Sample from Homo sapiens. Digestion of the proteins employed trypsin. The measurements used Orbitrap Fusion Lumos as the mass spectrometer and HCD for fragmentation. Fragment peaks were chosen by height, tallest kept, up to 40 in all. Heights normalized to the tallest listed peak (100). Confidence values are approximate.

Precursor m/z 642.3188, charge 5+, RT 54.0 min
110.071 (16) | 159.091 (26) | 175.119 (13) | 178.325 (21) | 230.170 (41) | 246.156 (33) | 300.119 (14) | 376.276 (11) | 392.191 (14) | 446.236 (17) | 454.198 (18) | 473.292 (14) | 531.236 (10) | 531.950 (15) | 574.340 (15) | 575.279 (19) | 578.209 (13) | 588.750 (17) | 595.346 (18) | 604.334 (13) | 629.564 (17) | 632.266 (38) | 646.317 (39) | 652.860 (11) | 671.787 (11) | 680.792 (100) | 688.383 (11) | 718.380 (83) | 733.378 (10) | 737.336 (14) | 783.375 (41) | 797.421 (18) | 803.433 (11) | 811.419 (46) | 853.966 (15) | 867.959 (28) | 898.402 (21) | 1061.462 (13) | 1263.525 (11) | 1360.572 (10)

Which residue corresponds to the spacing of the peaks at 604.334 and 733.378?
A residue mass of 129.043, that of glutamate (E), matches the observed gap of 129.044.

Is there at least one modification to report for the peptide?
Yes. Present: a TMT 6/10/11-plex tag on K3 and a TMT 6/10/11-plex tag on K7.

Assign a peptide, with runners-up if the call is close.
#1 MDK[TMT6plex]EETK[TMT6plex]DWILPSDYDHAEAEAR, confident

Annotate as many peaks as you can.
y12(2+) at 680.792, b8(2+) at 718.380, b9(2+) at 811.419, y7 at 783.375, whole tag at 230.170, y6 at 646.317, y11(2+) at 632.266, y2 at 246.156, b10(2+) at 867.959, W immonium at 159.091, y8 at 898.402, y5 at 575.279, y12(3+) at 454.198, y4 at 446.236, y10(2+) at 588.750, H immonium at 110.071, int. TK[TMT6plex]D at 574.340, int. PSD at 300.119, y7(2+) at 392.191, int. DK[TMT6plex] at 473.292, y13(2+) at 737.336, y1 at 175.119, y9 at 1061.462, int. PSDYD at 578.209, b3 at 604.334, y11 at 1263.525, y12-H2O(2+) at 671.787, b4 at 733.378, y9(2+) at 531.236, y12 at 1360.572

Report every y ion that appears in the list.
y1, y2, y4, y5, y6, y7, y8, y9, y10, y11, y12 and y13.

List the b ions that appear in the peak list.
b3, b4, b8, b9 and b10.

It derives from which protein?
Calumenin (CALU, O43852), residues 249 to 271.